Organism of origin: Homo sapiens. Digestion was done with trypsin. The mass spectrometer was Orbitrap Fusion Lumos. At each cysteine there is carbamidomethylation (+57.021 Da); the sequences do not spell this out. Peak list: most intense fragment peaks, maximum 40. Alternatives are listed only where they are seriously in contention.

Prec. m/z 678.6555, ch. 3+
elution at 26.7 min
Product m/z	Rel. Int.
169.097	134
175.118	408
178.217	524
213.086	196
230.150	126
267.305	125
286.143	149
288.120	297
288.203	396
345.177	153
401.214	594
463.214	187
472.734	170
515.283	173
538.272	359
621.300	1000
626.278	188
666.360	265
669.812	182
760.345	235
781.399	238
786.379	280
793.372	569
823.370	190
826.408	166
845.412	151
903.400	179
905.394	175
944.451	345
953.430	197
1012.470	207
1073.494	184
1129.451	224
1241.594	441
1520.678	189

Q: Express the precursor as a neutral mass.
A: Computed: 2032.945 Da. Method: (m/z − 1.00728) × 3.

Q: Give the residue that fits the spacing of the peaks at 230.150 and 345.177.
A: They sit 115.027 apart, and that matches aspartate (D) (residue mass 115.027).

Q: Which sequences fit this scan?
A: KTDAVYDPAEYDKHPER
ID confidence: very strong, 99%
Close rivals: none

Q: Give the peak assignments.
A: {"y1 +R": 175.118, "y3 +PE": 401.214, "y4 +H": 538.272, "y5 +K": 666.360, "y6 +D": 781.399, "y7 +Y": 944.451, "y7++": 472.734, "y8 +E": 1073.494, "y10 +PA": 1241.594, "y10++": 621.300, "y12++ +YD": 760.345, "y16++": 953.430, "b2 +KT": 230.150, "b3 +D": 345.177, "b5 +AV": 515.283, "b7 +YD": 793.372, "y11-H2O++": 669.812, "internal-PA": 169.097, "internal-DP": 213.086, "internal-TDA": 288.120}

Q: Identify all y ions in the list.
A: y1, y3, y4, y5, y6, y7, y8, y10, y12 and y16.

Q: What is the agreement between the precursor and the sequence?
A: m/z (calc) = 678.6570; error = -2.1 ppm.